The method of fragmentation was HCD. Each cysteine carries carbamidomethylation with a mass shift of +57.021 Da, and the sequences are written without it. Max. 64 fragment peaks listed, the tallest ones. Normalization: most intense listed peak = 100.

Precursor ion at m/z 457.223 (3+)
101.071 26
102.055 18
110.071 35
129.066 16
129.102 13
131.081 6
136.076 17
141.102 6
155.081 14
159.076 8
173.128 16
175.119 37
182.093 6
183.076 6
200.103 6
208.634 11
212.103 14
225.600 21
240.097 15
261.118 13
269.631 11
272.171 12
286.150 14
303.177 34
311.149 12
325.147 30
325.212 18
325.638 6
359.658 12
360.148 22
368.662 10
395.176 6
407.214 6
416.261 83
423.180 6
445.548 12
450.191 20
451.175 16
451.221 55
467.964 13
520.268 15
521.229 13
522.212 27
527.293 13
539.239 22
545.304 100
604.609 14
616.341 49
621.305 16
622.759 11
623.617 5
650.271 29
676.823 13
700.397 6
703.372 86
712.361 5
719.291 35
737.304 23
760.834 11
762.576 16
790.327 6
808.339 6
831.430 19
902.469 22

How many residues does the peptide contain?
Its length is 12 residues.

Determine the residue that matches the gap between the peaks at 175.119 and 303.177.
A gap of 128.058 fits glutamine (Q), residue mass 128.059.

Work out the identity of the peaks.
175.119 (y1 +R), 303.177 (y2 +Q), 416.261 (y3 +L), 208.634 (y3++), 545.304 (y4 +E), 616.341 (y5 +A), 703.372 (y6 +S), 831.430 (y7 +Q), 902.469 (y8 +A), 520.268 (y9++ +H), 621.305 (y11++ +AM), 200.103 (b2 +QA), 539.239 (b5 +MHA), 286.150 (y2-NH3), 527.293 (y4-H2O), 407.214 (y7-H2O++), 182.093 (b2-H2O), 183.076 (b2-NH3), 450.191 (b4-H2O), 451.175 (b4-NH3), 225.600 (b4-H2O++), 521.229 (b5-H2O), 522.212 (b5-NH3), 261.118 (b5-H2O++), 650.271 (b6-NH3), 325.147 (b6-H2O++), 325.638 (b6-NH3++), 737.304 (b7-NH3), 368.662 (b7-H2O++), 808.339 (b8-NH3), 101.071 (a1), 451.221 (prec-H2O+++), 131.081 (int(SA-CO)), 159.076 (int(SA)), 102.055 (Imm-E), 110.071 (Imm-H)

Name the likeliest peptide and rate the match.
QAMHAQSAELQR
Assignment confidence: 0.90

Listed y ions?
y1, y2, y3, y4, y5, y6, y7, y8, y9 and y11.